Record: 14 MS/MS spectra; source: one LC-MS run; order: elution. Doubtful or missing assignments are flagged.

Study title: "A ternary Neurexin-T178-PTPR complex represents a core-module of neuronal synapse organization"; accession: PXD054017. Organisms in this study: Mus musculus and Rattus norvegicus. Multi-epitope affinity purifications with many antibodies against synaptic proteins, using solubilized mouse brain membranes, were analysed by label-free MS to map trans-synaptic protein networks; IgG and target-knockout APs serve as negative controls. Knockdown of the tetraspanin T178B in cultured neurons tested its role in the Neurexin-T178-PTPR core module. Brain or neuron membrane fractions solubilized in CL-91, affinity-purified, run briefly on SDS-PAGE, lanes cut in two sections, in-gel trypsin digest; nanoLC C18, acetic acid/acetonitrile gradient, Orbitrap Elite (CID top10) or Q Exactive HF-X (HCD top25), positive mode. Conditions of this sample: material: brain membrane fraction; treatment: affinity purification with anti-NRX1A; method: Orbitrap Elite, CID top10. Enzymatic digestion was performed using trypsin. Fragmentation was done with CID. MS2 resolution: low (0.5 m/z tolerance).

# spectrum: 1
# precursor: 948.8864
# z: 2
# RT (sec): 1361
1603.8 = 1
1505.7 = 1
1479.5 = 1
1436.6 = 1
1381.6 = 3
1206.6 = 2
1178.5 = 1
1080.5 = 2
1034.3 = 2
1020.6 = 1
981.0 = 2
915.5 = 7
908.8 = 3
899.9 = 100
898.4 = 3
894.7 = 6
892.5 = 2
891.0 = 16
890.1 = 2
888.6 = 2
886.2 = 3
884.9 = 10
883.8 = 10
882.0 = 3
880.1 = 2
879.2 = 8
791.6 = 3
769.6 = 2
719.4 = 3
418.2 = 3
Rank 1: RHS(+79.97)TEGEEGDVSDVGSR, highly likely, 90%
Chemical formula: C70H114N25O35P
Bonds covered: 3 of 16
Marked peaks: 418.2 is y4 | 719.4 is y7 | 1206.6 is y12 | 1178.5 is b10 | 1479.5 is b13 | 1505.7 is y15-98 | 1080.5 is b10-98 | 1381.6 is b13-98 | 769.6 is b15-98(2+) | 899.9 is prec-98(2+)

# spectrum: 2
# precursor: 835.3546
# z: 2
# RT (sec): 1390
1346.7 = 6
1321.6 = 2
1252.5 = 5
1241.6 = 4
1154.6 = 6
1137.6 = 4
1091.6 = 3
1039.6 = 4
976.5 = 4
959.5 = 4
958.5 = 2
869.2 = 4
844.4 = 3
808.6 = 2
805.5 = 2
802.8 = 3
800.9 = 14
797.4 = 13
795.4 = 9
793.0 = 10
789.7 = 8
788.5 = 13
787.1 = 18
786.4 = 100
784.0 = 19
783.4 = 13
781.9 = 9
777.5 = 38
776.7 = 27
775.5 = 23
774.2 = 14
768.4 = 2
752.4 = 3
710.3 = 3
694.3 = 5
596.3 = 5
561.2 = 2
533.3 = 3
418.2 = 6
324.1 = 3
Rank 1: RS(+79.97)PSADQSLDDSPSK, highly likely, 90%
Chemical formula: C63H105N20O31P
Bonds covered: 5 of 14
Marked peaks: 418.2 is y4 | 533.3 is y5 | 976.5 is y9 | 1091.6 is y10 | 1346.7 is y13 | 324.1 is b2 | 694.3 is b6 | 1137.6 is b10 | 1252.5 is b11 | 958.5 is y9-18 | 959.5 is y9-17 | 561.2 is b5-18 | 596.3 is b6-98 | 805.5 is b7-17 | 1039.6 is b10-98 | 1154.6 is b11-98 | 1241.6 is b12-98 | 1321.6 is b12-18 | 786.4 is prec-98(2+)

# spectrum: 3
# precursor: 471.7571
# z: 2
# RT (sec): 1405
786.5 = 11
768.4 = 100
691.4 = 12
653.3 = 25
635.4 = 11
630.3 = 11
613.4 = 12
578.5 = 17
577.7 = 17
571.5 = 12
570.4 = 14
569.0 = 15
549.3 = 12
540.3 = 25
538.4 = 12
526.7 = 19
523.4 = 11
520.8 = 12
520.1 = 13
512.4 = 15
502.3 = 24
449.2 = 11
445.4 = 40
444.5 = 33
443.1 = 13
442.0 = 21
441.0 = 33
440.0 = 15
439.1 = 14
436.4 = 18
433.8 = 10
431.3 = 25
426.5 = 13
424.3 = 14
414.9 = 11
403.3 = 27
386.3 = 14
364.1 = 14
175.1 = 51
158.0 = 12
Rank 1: (+27.99)-RQQVLDR, about even, 55%
Marked peaks: 175.1 is y1 | 403.3 is y3 | 502.3 is y4 | 630.3 is y5 | 540.3 is b4 | 653.3 is b5 | 768.4 is b6 | 424.3 is b3-17 | 523.4 is b4-17 | 635.4 is b5-18 | 512.4 is a4

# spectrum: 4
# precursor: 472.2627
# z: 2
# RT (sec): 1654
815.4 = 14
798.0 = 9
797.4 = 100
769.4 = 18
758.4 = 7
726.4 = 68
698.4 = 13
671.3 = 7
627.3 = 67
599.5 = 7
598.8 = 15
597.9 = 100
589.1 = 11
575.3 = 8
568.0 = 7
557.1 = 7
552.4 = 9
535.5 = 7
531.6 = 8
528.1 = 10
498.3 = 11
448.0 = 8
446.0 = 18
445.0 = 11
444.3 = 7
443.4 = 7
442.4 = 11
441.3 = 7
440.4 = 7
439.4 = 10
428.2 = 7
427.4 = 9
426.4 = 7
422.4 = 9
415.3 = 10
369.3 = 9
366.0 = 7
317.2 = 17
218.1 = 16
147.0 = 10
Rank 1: (+27.99)-AIREEVAK, highly likely, 90%
Chemical formula: C40H70N12O14
Bonds covered: 5 of 7
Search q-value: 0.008
Marked peaks: 147.0 is y1 | 218.1 is y2 | 317.2 is y3 | 575.3 is y5 | 369.3 is b3 | 498.3 is b4 | 627.3 is b5 | 726.4 is b6 | 797.4 is b7 | 698.4 is a6 | 769.4 is a7

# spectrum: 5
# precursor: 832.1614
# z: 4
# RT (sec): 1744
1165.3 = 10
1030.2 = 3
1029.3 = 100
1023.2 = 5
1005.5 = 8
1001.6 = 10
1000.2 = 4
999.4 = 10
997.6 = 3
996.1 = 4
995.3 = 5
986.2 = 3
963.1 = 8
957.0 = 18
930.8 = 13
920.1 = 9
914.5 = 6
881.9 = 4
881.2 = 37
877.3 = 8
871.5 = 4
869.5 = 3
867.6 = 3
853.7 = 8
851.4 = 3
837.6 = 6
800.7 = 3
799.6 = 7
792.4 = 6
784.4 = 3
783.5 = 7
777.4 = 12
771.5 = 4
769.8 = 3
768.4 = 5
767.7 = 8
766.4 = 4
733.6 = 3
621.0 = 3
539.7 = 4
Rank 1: IQAQQQATKPSK(+27.99)EVSGPNETSSPGSEKPSGSR, less likely, 20%; IQAQQQATKPS(+27.99)KEVSGPNETSSPGSEKPSGSR, less likely, 15%
Marked peaks, assuming the first: 1001.6 is y10 | 837.6 is y17(2+) | 881.2 is y18(2+) | 930.8 is y19(2+) | 1165.3 is y23(2+) | 777.4 is y23(3+) | 853.7 is y25(3+) | 920.1 is y27(3+) | 1029.3 is y30(3+) | 768.4 is b7 | 869.5 is b8 | 997.6 is b9 | 999.4 is y29-18(3+) | 851.4 is b8-18

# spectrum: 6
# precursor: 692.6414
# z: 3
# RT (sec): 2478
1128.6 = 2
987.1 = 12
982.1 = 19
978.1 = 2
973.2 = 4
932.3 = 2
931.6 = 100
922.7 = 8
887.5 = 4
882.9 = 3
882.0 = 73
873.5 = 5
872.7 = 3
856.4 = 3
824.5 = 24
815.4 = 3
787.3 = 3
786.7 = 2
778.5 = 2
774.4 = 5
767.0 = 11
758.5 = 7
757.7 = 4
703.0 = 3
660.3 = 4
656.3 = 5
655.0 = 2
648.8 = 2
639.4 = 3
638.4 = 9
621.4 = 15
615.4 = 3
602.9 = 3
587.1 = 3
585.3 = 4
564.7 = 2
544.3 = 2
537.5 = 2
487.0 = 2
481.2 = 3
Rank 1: LTVDDQQ(+0.98)AMTGQMAGDHTR, about even, 55%; LTVDDQQAMTGQ(+0.98)MAGDHTR, less likely, 20%; LTVDDQ(+0.98)QAMTGQMAGDHTR, less likely, 20%
Marked peaks, assuming the first: 585.3 is y5 | 656.3 is y6 | 787.3 is y7 | 487.0 is y9(2+) | 602.9 is y11(2+) | 638.4 is y12(2+) | 703.0 is y13(2+) | 767.0 is y14(2+) | 824.5 is y15(2+) | 882.0 is y16(2+) | 931.6 is y17(2+) | 621.4 is y17(3+) | 982.1 is y18(2+) | 544.3 is b5

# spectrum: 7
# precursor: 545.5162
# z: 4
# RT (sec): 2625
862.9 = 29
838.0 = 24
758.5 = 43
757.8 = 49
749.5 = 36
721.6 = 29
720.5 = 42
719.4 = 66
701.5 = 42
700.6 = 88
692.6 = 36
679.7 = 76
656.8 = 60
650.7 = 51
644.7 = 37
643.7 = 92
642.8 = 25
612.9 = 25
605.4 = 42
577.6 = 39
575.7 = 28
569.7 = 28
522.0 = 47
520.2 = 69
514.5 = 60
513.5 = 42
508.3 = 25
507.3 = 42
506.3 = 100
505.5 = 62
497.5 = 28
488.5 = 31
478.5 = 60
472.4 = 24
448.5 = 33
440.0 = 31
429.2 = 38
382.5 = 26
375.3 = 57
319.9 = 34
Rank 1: GS(-18.01)SNKPLNDNQWHNVMISR, about even, 40%; GSS(-18.01)NKPLNDNQWHNVMISR, about even, 40%; GSSNKPLND(-18.01)NQWHNVMISR, less likely, 5%
Marked peaks, assuming the first: 375.3 is y3 | 506.3 is y4 | 605.4 is y5 | 719.4 is y6 | 642.8 is y10(2+) | 700.6 is y11(2+) | 757.8 is y12(2+) | 862.9 is y14(2+) | 575.7 is y14(3+) | 448.5 is b9(2+) | 505.5 is b10(2+) or y12(3+) | 569.7 is b11(2+) or y14-18(3+) | 507.3 is y4 iso1

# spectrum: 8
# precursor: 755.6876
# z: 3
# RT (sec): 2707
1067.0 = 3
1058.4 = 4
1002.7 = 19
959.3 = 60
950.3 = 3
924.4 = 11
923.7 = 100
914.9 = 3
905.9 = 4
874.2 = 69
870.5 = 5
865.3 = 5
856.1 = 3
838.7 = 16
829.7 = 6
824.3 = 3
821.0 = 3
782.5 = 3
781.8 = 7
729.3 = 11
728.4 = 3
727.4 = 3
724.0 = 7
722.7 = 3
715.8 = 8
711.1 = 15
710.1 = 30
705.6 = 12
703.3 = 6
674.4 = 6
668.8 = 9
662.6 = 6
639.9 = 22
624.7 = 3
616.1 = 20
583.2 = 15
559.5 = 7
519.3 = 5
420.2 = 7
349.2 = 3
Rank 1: GHLENEGGPHGYVNTLAVASQ(+0.98)N, about even, 50%; GHLENEGGPHGYVNTLAVASQN(+0.98), less likely, 35%
Marked peaks, assuming the first: 349.2 is y3 | 420.2 is y4 | 519.3 is y5 | 703.3 is y7 | 624.7 is b12(2+) | 674.4 is b13(2+) | 781.8 is b15(2+) | 838.7 is b16(2+) | 874.2 is b17(2+) | 583.2 is b17(3+) | 923.7 is b18(2+) | 959.3 is b19(2+) | 639.9 is b19(3+) | 1002.7 is b20(2+) | 668.8 is b20(3+) | 1067.0 is b21(2+)

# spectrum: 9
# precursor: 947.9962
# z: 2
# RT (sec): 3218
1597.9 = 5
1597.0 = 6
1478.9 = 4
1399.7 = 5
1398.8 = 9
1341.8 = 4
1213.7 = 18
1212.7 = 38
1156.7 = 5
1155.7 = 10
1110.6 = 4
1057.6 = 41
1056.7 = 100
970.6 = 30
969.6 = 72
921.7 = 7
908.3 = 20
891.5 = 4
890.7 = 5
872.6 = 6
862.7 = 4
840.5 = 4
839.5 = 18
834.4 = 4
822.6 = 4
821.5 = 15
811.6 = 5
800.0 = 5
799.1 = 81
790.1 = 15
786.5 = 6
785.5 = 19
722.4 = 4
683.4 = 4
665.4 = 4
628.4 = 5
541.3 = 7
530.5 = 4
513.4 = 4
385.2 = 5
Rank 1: LGGAPTGQ(+0.98)GVSPSPSAILER, almost certain, 98%
Chemical formula: C81H135N23O29
Bonds covered: 12 of 19
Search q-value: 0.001
Protein's organism: Mus musculus
Marked peaks: 530.5 is y4 | 785.5 is y7 | 872.6 is y8 | 969.6 is y9 | 1056.7 is y10 | 1155.7 is y11 | 1212.7 is y12 | 1341.8 is y13 | 1398.8 is y14 | 1597.0 is y16 | 799.1 is y16(2+) | 834.4 is y17(2+) | 683.4 is b8 | 839.5 is b10 | 1110.6 is b13 | 1478.9 is b17 | 513.4 is y4-17 | 790.1 is y16-18(2+) | 665.4 is b8-18 | 722.4 is b9-18 | 821.5 is b10-18 | 786.5 is y7 iso1 | 840.5 is b10 iso1 | 970.6 is y9 iso1 | 1057.6 is y10 iso1 | 1156.7 is y11 iso1 | 1213.7 is y12 iso1 | 1399.7 is y14 iso1 | 1597.9 is y16 iso1

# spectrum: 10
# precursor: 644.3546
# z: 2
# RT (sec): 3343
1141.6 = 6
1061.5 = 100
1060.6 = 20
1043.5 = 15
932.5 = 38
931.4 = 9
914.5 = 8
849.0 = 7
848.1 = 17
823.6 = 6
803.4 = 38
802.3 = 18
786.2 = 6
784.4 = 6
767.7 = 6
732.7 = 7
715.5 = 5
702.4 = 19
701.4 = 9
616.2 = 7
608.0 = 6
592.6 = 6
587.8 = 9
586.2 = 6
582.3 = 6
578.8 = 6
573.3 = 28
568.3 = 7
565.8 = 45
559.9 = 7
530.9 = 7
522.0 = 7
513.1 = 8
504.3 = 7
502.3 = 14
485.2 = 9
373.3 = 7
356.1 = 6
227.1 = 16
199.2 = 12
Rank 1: LLEETQ(+0.98)AELLK, almost certain, 99%
Chemical formula: C57H98N12O21
Bonds covered: 9 of 10
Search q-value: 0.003
Marked peaks: 373.3 is y3 | 502.3 is y4 | 573.3 is y5 | 702.4 is y6 | 803.4 is y7 | 932.5 is y8 | 1061.5 is y9 | 587.8 is y10(2+) | 227.1 is b2 | 485.2 is b4 | 586.2 is b5 | 715.5 is b6 | 1141.6 is b10 | 914.5 is y8-18 | 1043.5 is y9-18 | 578.8 is y10-18(2+) | 568.3 is b5-18 | 199.2 is a2

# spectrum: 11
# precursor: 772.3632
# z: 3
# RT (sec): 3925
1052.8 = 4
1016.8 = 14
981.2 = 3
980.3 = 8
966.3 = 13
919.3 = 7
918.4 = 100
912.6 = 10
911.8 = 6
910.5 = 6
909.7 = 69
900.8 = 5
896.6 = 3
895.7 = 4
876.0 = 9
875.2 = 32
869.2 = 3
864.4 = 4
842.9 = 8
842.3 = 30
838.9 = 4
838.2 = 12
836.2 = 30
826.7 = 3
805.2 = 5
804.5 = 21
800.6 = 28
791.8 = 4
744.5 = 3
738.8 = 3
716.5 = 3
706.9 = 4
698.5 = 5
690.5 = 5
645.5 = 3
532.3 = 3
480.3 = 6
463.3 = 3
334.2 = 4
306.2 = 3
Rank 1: GPETLFAGYNLND(-18.01)NEWHTVR, less likely, 15%; GPETLFAGYNLNDNE(-18.01)WHTVR, less likely, 15%; GPETLFAGYNLNDNEWHT(-18.01)VR, less likely, 10%
Marked peaks, assuming the first: 690.5 is y11(2+) | 836.2 is y14(2+) | 909.7 is y15(2+) | 966.3 is y16(2+) | 1016.8 is y17(2+) | 645.5 is b6 | 716.5 is b7 | 480.3 is b5-18 | 918.4 is b9-18 | 800.6 is y13(2+) or b15-18(2+) | 919.3 is b9-18 iso1

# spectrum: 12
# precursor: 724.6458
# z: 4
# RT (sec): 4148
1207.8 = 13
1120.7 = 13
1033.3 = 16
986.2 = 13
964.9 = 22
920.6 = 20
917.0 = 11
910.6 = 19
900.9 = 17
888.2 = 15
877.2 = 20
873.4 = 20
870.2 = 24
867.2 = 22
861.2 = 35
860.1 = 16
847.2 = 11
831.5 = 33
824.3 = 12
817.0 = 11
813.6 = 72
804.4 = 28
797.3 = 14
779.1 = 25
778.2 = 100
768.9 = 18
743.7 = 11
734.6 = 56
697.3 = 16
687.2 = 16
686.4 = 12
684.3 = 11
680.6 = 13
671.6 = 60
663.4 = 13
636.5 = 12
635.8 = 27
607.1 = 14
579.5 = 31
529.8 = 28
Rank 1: none found

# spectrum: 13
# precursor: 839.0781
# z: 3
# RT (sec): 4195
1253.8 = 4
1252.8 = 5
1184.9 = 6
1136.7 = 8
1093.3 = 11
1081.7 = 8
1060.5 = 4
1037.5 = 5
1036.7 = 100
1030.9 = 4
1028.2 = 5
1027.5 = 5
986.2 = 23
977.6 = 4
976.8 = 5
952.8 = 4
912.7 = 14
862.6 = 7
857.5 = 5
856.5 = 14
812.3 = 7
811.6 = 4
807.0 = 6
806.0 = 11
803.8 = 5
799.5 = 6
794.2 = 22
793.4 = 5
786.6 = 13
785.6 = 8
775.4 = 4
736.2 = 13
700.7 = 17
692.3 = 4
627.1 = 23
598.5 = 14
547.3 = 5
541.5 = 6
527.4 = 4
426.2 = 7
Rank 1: EGGSITM(+15.99)TC(+47.98)TAFGNPKPIVTWLK, highly likely, 90%
Chemical formula: C110H175N27O36S2
Bonds covered: 14 of 22
Marked peaks: 547.3 is y4 | 856.5 is y7 | 1081.7 is y9 | 541.5 is y9(2+) | 598.5 is y10(2+) | 1252.8 is y11 | 627.1 is y11(2+) | 700.7 is y12(2+) | 736.2 is y13(2+) | 786.6 is y14(2+) | 912.7 is y16(2+) | 986.2 is y17(2+) | 1036.7 is y18(2+) | 1093.3 is y19(2+) | 1136.7 is y20(2+) | 692.3 is b7 | 793.4 is b8 | 426.2 is b5-18 | 527.4 is b6-18 | 775.4 is b8-18 | 857.5 is y7 iso1 | 1253.8 is y11 iso1

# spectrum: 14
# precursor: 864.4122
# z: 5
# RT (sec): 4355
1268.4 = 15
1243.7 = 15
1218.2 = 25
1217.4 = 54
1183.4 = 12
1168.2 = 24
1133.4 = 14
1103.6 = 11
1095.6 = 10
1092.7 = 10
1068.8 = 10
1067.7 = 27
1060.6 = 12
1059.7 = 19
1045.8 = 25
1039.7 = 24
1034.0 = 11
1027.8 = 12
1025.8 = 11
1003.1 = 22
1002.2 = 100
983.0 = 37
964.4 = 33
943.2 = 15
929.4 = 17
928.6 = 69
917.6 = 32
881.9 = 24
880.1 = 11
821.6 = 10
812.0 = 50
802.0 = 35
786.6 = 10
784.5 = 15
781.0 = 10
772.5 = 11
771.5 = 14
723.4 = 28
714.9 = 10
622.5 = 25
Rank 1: SPEPWGRPEFPFGGLETPAMMFPHQLHPC(+57.02)DVAESLQPK selected as M+1, highly likely, 90%
Chemical formula: C196H286N50O55S3
Bonds covered: 10 of 37
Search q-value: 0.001
Marked peaks: 1243.7 is y11 | 622.5 is y11(2+) | 880.1 is y15(2+) | 928.6 is y16(2+) | 1002.2 is y17(2+) | 1067.7 is y18(2+) | 1133.4 is y19(2+) | 1217.4 is y21(2+) | 812.0 is y21(3+) | 964.4 is y26(3+) | 1045.8 is y28(3+) | 1183.4 is b10 | 771.5 is b14(2+) | 943.2 is b17(2+) | 1092.7 is b20(2+)